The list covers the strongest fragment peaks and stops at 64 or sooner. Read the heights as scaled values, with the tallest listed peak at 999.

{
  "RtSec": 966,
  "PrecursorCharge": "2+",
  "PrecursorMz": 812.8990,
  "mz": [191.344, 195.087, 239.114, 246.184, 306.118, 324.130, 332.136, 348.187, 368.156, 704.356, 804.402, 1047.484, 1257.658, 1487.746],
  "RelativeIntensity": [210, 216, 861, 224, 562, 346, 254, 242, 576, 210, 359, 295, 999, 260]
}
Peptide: HTEPLTNQNTNEVK
Reliability: 90%
Calculated mass: 1623.7853 Da
Mass error: -1.1 ppm
Matched intensity: 62%
Stretches of unproven order: P4-Q8, N9-E12, V13-K14
Assignments:
- 239.114: b2
- 246.184: y2
- 368.156: b3
- 704.356: y6
- 804.402: prec-NH3++
- 1257.658: y11
- 1487.746: y13

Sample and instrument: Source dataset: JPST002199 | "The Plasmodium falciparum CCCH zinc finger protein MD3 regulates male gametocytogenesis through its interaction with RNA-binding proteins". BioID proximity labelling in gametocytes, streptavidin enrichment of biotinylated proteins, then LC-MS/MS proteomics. The sample: organism: Plasmodium falciparum. Digestion: trypsin. Ion dissociation was performed by HCD.